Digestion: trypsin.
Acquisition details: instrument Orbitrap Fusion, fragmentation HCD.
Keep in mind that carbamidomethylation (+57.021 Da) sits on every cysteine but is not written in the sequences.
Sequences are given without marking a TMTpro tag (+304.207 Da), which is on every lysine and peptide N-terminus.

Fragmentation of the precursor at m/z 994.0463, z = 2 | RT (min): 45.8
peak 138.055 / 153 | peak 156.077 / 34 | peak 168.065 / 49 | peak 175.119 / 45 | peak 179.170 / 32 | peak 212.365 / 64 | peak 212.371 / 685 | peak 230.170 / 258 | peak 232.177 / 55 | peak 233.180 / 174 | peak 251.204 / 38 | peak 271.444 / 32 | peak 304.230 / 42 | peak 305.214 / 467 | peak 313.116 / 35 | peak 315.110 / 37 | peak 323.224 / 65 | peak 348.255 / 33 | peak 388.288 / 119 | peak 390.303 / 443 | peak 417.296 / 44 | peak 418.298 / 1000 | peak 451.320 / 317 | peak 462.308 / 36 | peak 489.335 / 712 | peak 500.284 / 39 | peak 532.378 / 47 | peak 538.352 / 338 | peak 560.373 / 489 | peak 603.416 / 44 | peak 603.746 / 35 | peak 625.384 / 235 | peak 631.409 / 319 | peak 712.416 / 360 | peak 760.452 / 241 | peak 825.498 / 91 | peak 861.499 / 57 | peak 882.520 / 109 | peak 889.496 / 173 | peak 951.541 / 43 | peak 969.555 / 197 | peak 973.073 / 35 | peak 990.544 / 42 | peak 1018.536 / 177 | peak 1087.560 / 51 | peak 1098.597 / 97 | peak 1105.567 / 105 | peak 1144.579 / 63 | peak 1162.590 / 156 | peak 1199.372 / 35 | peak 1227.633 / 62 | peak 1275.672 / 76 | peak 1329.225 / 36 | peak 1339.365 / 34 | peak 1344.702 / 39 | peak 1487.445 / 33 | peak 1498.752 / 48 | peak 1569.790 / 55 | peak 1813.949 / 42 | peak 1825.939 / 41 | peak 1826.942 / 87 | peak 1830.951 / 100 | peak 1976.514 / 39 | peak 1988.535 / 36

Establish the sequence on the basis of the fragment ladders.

The precursor m/z of 994.0463 at charge 2+ translates to a neutral mass of 1986.078 Da.

y ladder as read from the C-terminus, with water plus a proton (19.018) as the base:
y1 451.320: +432.302 = K(+304.21)
y2 538.352: +87.032 = S
y3 625.384: +87.032 = S
y4 712.416: +87.032 = S
y5 825.498: +113.082 = L/I
y6 882.520: +57.022 = G
y7 969.555: +87.035 = S
y8 1098.597: +129.042 = E
y9 1227.633: +129.036 = E
y ion 1498.752: +271.119 = a gap that could be D + R
y ion 1569.790: +71.038 = A
Remainder from the last y ion to MH+: 417.30 = L/I with the terminal +304.21

b series, N-terminal end first, starting from the mass of a proton (1.007):
b1 418.298: +417.291 = L/I with the terminal +304.21
b2 489.335: +71.037 = A
b3 560.373: +71.038 = A
b4 631.409: +71.036 = A
b5 760.452: +129.043 = E
b6 889.496: +129.044 = E
b7 1018.536: +129.040 = E
b8 1105.567: +87.031 = S
b9 1162.590: +57.023 = G
b10 1275.672: +113.082 = L/I

LAAAEEESGLSSSK, calculated mass 1986.077 Da, is the peptide that was matched. The masses do not tell L from I, so that choice is not read from the ladders.

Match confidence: almost certain
Identified fragments: 305.214 = tag ion, 390.303 = a1, 418.298 = b1, 451.320 = y1, 489.335 = b2, 532.378 = a3, 538.352 = y2, 560.373 = b3, 603.416 = a4, 625.384 = y3, 631.409 = b4, 712.416 = y4, 760.452 = b5, 825.498 = y5, 861.499 = a6, 882.520 = y6, 889.496 = b6, 951.541 = y7-H2O, 969.555 = y7, 990.544 = a7, 1018.536 = b7, 1087.560 = b8-H2O, 1098.597 = y8, 1105.567 = b8, 1144.579 = b9-H2O, 1162.590 = b9, 1227.633 = y9, 1275.672 = b10, 1344.702 = b11-H2O, 1498.752 = y12, 1569.790 = y13